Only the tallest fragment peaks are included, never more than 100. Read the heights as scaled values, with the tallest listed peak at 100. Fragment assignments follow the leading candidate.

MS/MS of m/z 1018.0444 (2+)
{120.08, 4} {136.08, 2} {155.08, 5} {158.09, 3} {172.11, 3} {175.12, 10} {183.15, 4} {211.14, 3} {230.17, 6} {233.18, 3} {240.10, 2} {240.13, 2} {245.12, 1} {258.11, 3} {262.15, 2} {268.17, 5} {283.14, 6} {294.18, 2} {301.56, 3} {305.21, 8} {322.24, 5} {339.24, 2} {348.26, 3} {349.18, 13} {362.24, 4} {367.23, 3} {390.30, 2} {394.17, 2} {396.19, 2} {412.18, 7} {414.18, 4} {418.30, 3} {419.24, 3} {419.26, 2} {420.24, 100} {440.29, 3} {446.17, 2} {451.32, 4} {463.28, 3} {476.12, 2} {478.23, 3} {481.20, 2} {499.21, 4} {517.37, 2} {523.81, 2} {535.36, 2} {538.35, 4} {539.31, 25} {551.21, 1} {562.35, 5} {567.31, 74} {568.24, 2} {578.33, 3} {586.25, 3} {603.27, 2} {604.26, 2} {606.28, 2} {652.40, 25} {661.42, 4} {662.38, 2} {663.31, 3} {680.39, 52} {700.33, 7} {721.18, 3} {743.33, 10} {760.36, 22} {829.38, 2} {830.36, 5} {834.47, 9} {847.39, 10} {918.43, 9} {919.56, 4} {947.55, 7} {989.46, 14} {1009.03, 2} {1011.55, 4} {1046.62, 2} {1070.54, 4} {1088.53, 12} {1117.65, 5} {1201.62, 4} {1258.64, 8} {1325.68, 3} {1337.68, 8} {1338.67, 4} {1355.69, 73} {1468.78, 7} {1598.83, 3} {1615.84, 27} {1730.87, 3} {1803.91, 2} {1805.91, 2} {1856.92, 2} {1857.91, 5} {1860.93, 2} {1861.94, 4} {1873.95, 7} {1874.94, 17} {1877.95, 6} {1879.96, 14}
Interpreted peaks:
y_1: 175.12
y_2: 262.15
y_3: 349.18
y_4: 478.23
y_5: 606.28
y_6: 663.31
y_7: 760.36
y_8: 847.39
y_9: 918.43
y_10: 989.46
y_11: 1088.53
y_12: 1201.62
y_13: 1258.64
y_14: 1355.69
y_15: 1468.78
y_16: 1615.84
b_1: 420.24
b_2: 567.31
b_3: 680.39
b_5: 834.47
b_6: 947.55
b_7: 1046.62
b_8: 1117.65
y_1-NH3: 158.09
y_2-NH3: 245.12
y_7-NH3: 743.33
y_8-H2O: 829.38
y_8-NH3: 830.36
y_14-H2O: 1337.68
y_14-NH3: 1338.67
y_16-NH3: 1598.83
b_3-H2O: 662.38
a_2: 539.31
a_3: 652.40
a_6: 919.56
precursor-H2O^2+: 1009.03
int(PG): 155.08
int(LP-CO): 183.15
int(LP): 211.14
int(QE-H2O): 240.10
int(QE): 258.11
int(LPG): 268.17
int(PGQ): 283.14
int(PGLV): 367.23
int(PGQE): 412.18
int(PGQES): 499.21
int(PGQESS): 586.25
immonium F: 120.08
intact tag: 305.21
Top candidate: (+304.21)-DFLPGLVAASPGQESSR (confidence 99%)
Modifications: a TMTpro tag on the N-terminus
Molecular formula: C83[13C]7H144N22[15N]2O29
Calculated monoisotopic mass: 2034.0707 Da
Precursor mass error: +1.8 ppm
Bond coverage: 16 of 16
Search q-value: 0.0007
From protein: Apoptosis-associated tyrosine kinase (Aatk, A0ABK0M0C0)
Observed mass: 2034.074 Da

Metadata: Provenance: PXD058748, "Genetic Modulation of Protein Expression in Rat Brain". The material is from Rattus norvegicus. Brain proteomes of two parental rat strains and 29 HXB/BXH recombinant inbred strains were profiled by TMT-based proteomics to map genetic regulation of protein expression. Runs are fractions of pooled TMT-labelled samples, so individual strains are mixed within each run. Sample conditions: material: whole brain. Proteolysis: trypsin. Note that the data were acquired on Orbitrap Fusion with HCD fragmentation.